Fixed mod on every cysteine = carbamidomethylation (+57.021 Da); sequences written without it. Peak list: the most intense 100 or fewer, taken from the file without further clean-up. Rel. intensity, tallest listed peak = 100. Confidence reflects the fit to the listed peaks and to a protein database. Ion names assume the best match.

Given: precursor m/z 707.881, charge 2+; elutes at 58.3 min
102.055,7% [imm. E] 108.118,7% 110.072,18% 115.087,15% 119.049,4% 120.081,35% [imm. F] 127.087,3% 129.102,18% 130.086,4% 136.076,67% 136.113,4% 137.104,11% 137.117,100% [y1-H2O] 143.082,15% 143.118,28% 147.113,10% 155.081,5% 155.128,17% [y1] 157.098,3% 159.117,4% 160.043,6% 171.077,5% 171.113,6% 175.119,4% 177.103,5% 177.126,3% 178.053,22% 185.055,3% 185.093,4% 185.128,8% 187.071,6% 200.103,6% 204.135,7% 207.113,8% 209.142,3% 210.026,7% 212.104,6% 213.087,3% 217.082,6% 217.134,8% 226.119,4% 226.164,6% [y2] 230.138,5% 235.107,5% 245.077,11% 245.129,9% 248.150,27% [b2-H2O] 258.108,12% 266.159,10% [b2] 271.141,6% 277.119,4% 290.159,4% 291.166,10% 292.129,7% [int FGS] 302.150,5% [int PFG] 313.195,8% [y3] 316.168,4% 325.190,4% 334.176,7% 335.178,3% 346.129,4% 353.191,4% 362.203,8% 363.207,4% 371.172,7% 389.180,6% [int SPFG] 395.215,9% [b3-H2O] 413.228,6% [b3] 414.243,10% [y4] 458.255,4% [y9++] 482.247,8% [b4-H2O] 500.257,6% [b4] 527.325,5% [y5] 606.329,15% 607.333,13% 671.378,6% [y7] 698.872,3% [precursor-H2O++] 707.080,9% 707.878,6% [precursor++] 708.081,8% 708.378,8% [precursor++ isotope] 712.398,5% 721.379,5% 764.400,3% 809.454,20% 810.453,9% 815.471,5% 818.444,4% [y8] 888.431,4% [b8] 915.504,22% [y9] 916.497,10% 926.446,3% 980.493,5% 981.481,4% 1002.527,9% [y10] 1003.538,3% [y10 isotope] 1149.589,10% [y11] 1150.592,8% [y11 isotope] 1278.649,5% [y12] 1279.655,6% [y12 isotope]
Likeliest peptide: K[Label:13C(6)15N(2)]EFSPFGSITSAK[Label:13C(6)15N(2)]
Assignment confidence: near certain, 99%
Modified residues: a heavy SILAC label on K1 and a heavy SILAC label on K13 | Molecular formula: C52[13C]12H99N11[15N]4O20 | Monoisotopic mass: 1413.7475 Da | Matched intensity: 39% | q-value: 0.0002 | Source protein: Polyadenylate-binding protein 4 (PABPC4, Q13310) | Observed mass: 1413.747 Da | Order not fixed by the main ion series: G7-S8

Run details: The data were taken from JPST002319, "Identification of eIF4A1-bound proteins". The sample material stems from Homo sapiens. Sample details: strain: HEK293; material: cells; extract: streptavidin pulldown; silac mix: light naive cells vs heavy SBP-tagged eIF4A1-expressing cells. Protease used: trypsin. Source instrument: Q Exactive.